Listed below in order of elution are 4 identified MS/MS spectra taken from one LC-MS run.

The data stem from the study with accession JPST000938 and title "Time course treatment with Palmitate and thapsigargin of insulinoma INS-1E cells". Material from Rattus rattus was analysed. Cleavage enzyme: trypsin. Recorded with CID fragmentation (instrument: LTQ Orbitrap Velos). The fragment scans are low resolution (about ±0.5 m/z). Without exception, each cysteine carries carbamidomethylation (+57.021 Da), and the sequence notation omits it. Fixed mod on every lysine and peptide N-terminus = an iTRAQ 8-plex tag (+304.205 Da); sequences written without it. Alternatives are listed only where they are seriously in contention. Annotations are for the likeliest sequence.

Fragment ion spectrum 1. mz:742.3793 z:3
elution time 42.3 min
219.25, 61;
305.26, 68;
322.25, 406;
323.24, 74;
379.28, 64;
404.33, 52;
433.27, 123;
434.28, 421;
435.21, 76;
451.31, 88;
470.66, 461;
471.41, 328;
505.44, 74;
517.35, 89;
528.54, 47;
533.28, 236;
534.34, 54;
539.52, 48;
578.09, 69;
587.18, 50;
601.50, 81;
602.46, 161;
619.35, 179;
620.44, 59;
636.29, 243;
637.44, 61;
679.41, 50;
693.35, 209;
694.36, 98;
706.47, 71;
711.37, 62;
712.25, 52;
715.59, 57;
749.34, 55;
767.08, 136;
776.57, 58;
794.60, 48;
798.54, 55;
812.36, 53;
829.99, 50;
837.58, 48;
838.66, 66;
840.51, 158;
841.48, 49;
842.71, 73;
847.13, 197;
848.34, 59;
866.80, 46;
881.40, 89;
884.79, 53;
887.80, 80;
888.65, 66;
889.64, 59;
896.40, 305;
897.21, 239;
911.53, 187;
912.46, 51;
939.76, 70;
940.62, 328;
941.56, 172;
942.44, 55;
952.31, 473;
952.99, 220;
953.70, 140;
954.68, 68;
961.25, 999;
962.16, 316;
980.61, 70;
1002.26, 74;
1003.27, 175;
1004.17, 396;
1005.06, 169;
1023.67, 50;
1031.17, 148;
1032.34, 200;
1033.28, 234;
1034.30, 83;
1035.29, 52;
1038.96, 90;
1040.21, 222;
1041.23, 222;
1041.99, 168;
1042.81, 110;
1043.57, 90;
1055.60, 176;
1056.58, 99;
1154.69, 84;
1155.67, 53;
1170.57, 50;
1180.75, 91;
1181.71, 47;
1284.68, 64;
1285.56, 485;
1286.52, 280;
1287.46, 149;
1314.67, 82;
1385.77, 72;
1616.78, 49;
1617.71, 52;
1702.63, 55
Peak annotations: 322.25 = y2 +FR; 451.31 = y3 +E; 940.62 = y5 +GK; 470.66 = y5 2+; 1055.60 = y6 +D; 528.54 = y6 2+; 1154.69 = y7 +V; 578.09 = y7 2+; 1314.67 = y8 +C; 1385.77 = y9 +A; 767.08 = y10 2+ +F; 847.13 = y11 2+ +C; 896.40 = y12 2+ +V; 434.28 = b1 +E; 533.28 = b2 +V; 840.51 = b4 +CF; 911.53 = b5 +A; 1170.57 = b7 +CV; 1285.56 = b8 +D; 952.31 = b11 2+ +GKE; 305.26 = y2-NH3; 505.44 = a2; 693.35 = b3 or y9 2+; 435.21 = b1 isotope; 534.34 = b2 isotope; 841.48 = b4 isotope; 912.46 = b5 isotope; 941.56 = y5 isotope; 1056.58 = y6 isotope; 1155.67 = y7 isotope; 1286.52 = b8 isotope
Plausible peptides: {"EVCFACVDGKEFR": 0.99}
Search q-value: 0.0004 | Source protein: Clathrin heavy chain 1 (Cltc, P11442) | Position in protein: 1255-1267

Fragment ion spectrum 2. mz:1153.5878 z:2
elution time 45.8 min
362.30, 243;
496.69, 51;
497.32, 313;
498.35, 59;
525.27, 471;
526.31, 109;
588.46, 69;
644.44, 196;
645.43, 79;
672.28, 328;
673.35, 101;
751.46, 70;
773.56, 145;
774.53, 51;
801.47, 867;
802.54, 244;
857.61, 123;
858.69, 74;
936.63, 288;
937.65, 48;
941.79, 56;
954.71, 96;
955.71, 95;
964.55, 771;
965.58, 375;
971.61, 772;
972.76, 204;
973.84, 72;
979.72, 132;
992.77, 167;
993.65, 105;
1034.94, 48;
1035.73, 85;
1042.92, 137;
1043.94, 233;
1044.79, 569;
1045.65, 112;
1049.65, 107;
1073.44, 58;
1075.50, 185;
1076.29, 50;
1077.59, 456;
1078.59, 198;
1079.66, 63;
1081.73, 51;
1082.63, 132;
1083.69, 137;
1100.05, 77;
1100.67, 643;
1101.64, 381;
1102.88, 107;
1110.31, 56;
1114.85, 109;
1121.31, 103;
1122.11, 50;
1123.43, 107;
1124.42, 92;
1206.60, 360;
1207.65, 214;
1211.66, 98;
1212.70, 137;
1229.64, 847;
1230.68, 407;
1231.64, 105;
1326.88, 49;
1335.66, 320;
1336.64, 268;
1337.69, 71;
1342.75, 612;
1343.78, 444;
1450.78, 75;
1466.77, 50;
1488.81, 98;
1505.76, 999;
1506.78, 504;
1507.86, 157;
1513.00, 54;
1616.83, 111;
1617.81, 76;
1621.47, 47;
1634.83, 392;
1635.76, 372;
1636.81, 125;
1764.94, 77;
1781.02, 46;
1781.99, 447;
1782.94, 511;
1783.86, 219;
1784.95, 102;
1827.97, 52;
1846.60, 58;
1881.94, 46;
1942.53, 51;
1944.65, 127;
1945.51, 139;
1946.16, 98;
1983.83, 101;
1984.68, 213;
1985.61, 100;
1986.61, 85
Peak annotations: 857.61 = y4; 971.61 = y5 +N; 1100.67 = y6 +E; 1229.64 = y7 +E; 1342.75 = y8 +I; 1505.76 = y9 +Y; 1634.83 = y10 +E; 1781.99 = y11 +F; 362.30 = b1 +G; 525.27 = b2 +Y; 801.47 = b4 +FE; 964.55 = b5 +Y; 1077.59 = b6 +I; 1206.60 = b7 +E; 1335.66 = b8 +E; 1881.94 = b10 +NK; 1082.63 = y6-H2O; 1083.69 = y6-NH3; 1211.66 = y7-H2O; 1212.70 = y7-NH3; 1488.81 = y9-NH3; 1616.83 = y10-H2O; 1764.94 = y11-NH3; 497.32 = a2; 644.44 = a3; 672.28 = b3 or y8 2+; 526.31 = b2 isotope; 802.54 = b4 isotope; 858.69 = y4 isotope; 965.58 = b5 isotope; 972.76 = y5 isotope; 1078.59 = b6 isotope; 1101.64 = y6 isotope; 1207.65 = b7 isotope; 1230.68 = y7 isotope; 1336.64 = b8 isotope; 1343.78 = y8 isotope; 1506.78 = y9 isotope; 1635.76 = y10 isotope; 1782.94 = y11 isotope
Plausible peptides: {"GYFEYIEENKYSR": 0.99}
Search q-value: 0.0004 | Source protein: Heterogeneous nuclear ribonucleoprotein U (Hnrnpu, Q6IMY8) | Position in protein: 230-242

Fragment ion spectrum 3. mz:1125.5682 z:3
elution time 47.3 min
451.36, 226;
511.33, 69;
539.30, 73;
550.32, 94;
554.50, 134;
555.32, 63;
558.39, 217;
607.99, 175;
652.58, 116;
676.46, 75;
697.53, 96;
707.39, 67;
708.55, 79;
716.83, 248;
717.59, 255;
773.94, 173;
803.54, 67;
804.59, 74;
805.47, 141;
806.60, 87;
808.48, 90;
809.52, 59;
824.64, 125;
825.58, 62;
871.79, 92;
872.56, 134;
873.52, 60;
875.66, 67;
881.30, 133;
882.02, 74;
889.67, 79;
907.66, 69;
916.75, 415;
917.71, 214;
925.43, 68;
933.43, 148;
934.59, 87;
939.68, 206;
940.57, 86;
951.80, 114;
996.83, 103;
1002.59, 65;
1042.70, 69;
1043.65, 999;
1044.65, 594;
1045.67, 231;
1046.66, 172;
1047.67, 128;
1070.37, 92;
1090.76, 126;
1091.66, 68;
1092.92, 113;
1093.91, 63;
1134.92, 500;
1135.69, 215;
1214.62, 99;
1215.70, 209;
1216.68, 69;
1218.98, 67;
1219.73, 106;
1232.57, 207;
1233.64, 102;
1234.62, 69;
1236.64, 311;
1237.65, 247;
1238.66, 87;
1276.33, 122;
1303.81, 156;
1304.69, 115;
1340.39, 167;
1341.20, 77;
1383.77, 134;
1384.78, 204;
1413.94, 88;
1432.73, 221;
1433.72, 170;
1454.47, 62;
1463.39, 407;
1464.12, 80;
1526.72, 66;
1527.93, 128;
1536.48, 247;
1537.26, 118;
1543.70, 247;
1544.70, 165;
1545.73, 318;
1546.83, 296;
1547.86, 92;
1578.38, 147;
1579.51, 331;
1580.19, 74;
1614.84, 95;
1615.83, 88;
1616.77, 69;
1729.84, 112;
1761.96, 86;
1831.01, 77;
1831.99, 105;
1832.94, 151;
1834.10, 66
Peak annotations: 451.36 = y1 +K; 550.32 = y2 +V; 697.53 = y3 +M[Oxidation]; 939.68 = y5 +NQ; 554.50 = y7 2+ +PA; 1236.64 = y8 +E; 1383.77 = y9 +F; 1543.70 = y10 +C; 1614.84 = y11 +A; 539.30 = b2 +AY; 676.46 = b3 +H; 805.47 = b4 +E; 933.43 = b5 +Q; 1232.57 = b8 +LSV; 1303.81 = b9 +A; 652.58 = b9 2+; 1432.73 = b10 +E; 716.83 = b10 2+; 1545.73 = b11 +I; 881.30 = b13 2+ +TN; 1831.99 = b14 +A; 916.75 = b14 2+; 996.83 = b15 2+ +C; 1070.37 = b16 2+ +F; 1134.92 = b17 2+ +E; 1526.72 = y10-NH3; 1214.62 = b8-H2O; 1215.70 = b8-NH3; 511.33 = a2; 806.60 = b4 isotope; 934.59 = b5 isotope; 940.57 = y5 isotope; 1216.68 = b8-NH3 isotope; 1233.64 = b8 isotope; 1237.65 = y8 isotope; 1304.69 = b9 isotope; 1433.72 = b10 isotope; 1544.70 = y10 isotope; 1546.83 = b11 isotope; 1615.83 = y11 isotope
Plausible peptides: {"AYHEQLSVAEITNACFEPANQM[Oxidation]VK": 0.99}
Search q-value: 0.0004

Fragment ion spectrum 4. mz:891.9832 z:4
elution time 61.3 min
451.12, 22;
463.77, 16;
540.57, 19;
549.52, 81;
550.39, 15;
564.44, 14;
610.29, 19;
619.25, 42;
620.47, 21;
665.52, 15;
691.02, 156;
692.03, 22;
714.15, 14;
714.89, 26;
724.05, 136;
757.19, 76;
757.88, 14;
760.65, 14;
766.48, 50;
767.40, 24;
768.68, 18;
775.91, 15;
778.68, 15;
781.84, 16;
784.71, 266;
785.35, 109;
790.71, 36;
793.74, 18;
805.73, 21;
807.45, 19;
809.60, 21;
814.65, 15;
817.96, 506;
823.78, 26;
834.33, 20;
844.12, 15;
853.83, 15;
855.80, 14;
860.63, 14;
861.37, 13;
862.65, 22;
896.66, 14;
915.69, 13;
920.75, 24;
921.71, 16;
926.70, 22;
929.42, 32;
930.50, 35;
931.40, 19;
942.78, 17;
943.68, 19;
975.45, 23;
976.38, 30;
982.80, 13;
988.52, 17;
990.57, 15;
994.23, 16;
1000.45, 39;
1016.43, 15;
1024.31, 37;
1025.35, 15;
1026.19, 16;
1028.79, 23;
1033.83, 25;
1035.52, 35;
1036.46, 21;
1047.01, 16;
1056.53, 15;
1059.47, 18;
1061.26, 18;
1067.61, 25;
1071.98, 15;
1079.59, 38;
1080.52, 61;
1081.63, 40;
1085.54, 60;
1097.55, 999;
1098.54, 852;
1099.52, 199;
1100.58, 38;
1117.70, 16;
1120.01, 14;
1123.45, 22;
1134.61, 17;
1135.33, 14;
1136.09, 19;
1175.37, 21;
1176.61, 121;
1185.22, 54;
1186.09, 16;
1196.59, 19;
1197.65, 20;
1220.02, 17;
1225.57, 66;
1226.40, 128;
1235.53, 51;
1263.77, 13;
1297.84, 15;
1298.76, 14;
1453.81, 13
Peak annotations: 619.25 = y5; 766.48 = y6 +F; 929.42 = y7 +Y; 1000.45 = y8 +A; 1097.55 = y9 +P; 549.52 = y9 2+; 1035.52 = b14 2+; 1185.22 = b17 2+ +VVT; 1079.59 = y9-H2O; 1080.52 = y9-NH3; 1176.61 = b17-H2O 2+ or b17-NH3 2+; 767.40 = y6 isotope; 1081.63 = y9-NH3 isotope; 1098.54 = y9 isotope
Plausible peptides: {"EIAEAYLGKTVTNAVVTVPAYFNDSQR": 0.99}
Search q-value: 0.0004